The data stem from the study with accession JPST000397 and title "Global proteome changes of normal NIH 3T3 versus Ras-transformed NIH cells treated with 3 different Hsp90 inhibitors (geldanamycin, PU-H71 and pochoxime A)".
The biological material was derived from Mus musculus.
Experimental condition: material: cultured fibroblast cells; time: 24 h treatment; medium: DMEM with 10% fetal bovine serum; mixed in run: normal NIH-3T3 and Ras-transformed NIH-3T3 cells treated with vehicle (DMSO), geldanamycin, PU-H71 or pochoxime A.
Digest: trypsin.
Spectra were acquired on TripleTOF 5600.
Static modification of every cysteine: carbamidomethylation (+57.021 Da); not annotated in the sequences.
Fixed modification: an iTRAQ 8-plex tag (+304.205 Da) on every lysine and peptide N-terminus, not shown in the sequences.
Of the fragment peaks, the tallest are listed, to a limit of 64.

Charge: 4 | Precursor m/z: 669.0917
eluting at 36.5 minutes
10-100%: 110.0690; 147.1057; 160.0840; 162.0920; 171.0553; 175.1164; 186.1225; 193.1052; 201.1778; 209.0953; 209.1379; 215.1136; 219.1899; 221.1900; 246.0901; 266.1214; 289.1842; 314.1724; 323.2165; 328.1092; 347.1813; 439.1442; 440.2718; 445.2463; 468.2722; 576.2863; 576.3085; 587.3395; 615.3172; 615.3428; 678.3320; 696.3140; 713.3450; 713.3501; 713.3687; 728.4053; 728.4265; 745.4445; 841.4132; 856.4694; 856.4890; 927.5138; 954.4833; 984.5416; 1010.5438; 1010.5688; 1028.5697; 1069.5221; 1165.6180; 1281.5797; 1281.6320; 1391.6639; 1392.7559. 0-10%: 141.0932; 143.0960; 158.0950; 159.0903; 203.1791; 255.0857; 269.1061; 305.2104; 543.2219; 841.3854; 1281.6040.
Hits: {"YFLQATHVQPDDIGAHMNVGR": "99%"}
Monoisotopic mass: 2672.3436 Da | Mass error: -2.2 ppm | Share of listed intensity explained: 56% | Source protein: Protein O-mannosyl-transferase TMTC3 (Tmtc3, Q8BRH0) | Organism: Mus musculus
Fragment matches: 110.0690 is immonium H | 158.0950 is y1-NH3+ | 175.1164 is y1+ | 215.1136 is y2-NH3+ | 246.0901 is int MN | 269.1061 is int HM | 305.2104 is intact tag | 445.2463 is y4+ | 468.2722 is b1+ | 576.2863 is y5+ | 587.3395 is a2+ | 615.3428 is b2+ | 696.3140 is y6-NH3+ | 713.3501 is y6+ | 728.4265 is b3+ | 841.4132 is y8+ | 856.4890 is b4+ | 927.5138 is b5+ | 954.4833 is y9+ | 1010.5688 is b6-H2O+ | 1028.5697 is b6+ | 1069.5221 is y10+ | 1165.6180 is b7+ | 1281.6040 is y12+ | 1391.6639 is y13-H2O+ | 1392.7559 is b9+